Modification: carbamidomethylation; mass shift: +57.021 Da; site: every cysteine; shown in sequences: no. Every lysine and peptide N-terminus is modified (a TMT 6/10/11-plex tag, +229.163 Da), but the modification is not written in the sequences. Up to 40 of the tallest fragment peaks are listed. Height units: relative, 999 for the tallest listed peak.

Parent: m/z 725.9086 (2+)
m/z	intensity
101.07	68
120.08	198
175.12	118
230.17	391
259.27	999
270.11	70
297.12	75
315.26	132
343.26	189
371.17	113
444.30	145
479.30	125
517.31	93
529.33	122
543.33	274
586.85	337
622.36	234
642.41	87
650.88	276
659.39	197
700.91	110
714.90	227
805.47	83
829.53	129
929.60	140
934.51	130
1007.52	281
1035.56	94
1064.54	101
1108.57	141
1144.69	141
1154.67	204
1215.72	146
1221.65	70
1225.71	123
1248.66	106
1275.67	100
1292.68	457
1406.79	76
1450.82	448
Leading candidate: LTPTYETIQR (confidence 99%)
Modified residues: only the fixed ones
Formula: C62[13C]4H108N15[15N]O20
Theoretical neutral mass: 1449.8030 Da
Precursor error: -0.3 ppm
Matched intensity: 32%
Bond coverage: 7 of 9
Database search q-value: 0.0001
Protein's organism: Bacillus subtilis
Assignments: y1 (175.12), y4 (517.31), y8 (1007.52), y9 (1108.57), b1 (343.26), b2 (444.30), b4 (642.41), b5 (805.47), b6 (934.51), b7 (1035.56), a1 (315.26), precursor (1450.82), immonium Q (101.07), tag ion (230.17)

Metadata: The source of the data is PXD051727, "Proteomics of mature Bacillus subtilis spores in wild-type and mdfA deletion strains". Species sampled: Bacillus subtilis PY79. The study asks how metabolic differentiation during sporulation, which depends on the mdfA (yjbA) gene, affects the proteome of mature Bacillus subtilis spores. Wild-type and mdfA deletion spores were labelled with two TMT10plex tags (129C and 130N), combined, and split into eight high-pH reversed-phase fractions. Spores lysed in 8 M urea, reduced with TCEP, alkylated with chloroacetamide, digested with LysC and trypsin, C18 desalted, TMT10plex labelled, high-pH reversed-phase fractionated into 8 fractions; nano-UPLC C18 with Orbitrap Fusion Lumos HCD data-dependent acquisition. Experimental condition: strain: PY79; material: mature spores; extract: high pH reversed-phase peptide fraction; fraction: 3. Peptides were generated by digestion with trypsin.